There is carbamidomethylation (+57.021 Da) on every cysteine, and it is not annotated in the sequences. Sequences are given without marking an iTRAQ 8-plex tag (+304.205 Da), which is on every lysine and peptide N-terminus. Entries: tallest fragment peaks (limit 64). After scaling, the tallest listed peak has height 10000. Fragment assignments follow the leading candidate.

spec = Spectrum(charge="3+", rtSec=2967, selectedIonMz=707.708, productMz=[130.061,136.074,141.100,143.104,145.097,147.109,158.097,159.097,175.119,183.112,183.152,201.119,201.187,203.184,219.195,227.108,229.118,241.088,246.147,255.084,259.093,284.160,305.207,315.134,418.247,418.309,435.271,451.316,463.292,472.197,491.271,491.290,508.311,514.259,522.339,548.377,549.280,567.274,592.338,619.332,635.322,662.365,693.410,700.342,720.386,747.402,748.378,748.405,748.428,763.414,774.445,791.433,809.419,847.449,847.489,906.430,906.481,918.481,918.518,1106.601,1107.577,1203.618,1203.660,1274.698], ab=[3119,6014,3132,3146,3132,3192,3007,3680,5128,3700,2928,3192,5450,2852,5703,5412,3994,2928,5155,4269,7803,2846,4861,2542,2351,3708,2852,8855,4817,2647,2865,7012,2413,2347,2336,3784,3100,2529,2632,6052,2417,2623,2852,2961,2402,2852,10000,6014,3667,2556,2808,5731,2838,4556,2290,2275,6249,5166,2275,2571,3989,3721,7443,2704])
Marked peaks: 175.119 y1+ +R | 435.271 y3+ +FI | 791.433 y6+ +ENL | 906.481 y7+ +D | 1106.601 y9+ +SI | 1203.618 y10+ +P | 1274.698 y11+ +A | 491.290 b1+ +W | 748.405 b3+ +QE | 847.449 b4+ +V | 918.481 b5+ +A | 418.247 y3-NH3+ | 463.292 a1+ | 720.386 a3+
Best match: WQEVAPSIDENLFIR - 0.99
Chemical formula: C90[13C]7H149N24[15N]O28
Monoisotopic mass: 2120.1209 Da
Explained intensity: 24%
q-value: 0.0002
Protein match: FAD-binding PCMH-type domain-containing protein (Ahy_B03g062117, A0A444ZT41)
Residues: 274-288
Neutral mass: 2120.102 Da
Order taken from the database: Q2-E3, S7-I8, E10-L12, F13-I14

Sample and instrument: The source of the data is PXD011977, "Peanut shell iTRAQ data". Sample origin: Arachis hypogaea. Sample conditions: run type: fraction series; material: shell; extract: high-pH reversed-phase peptide fraction; itraq channels: mixed treatment conditions. The proteins had been digested by trypsin. Instrument used: TripleTOF 5600.